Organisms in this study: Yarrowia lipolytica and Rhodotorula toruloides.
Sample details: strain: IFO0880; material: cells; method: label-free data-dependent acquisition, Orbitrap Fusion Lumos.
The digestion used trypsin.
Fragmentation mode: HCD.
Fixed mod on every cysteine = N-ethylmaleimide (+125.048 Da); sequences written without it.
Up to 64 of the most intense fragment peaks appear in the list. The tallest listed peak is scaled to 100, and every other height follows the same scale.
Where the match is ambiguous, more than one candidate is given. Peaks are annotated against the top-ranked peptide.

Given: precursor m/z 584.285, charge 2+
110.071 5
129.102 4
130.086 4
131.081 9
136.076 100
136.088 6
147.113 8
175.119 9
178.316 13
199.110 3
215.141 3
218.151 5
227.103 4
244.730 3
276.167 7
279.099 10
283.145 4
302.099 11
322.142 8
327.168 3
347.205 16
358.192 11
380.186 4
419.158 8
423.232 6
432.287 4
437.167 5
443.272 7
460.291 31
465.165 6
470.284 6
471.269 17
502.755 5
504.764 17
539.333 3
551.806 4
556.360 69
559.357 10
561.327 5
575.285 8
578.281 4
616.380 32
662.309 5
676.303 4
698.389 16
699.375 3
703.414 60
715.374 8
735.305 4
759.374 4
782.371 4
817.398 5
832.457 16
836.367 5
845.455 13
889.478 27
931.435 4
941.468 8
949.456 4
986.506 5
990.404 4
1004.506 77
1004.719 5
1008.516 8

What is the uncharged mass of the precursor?
By the relation M = (m/z − 1.00728) × 2, M is 1166.555 Da.

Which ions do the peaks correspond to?
y1 +R = 175.119, y2 +T = 276.167, y3 +A = 347.205, y4 +L = 460.291, y5 +V = 559.357, y6 +G = 616.380, y7 +S = 703.414, y8 +E = 832.457, y9 +G = 889.478, y10 +D = 1004.506, y10^2 = 502.755, b2 +YD = 279.099, b4 +GE = 465.165, a4 = 437.167, prec-H2O^2 = 575.285, int DGE = 302.099, imm. Y = 136.076

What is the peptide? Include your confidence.
YDGESGVLATR
Probability: 0.99

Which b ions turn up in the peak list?
b2 and b4.

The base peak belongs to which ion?
m/z 136.076: imm. Y, the immonium ion of tyrosine.

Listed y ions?
y1, y2, y3, y4, y5, y6, y7, y8, y9 and y10.

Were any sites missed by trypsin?
None.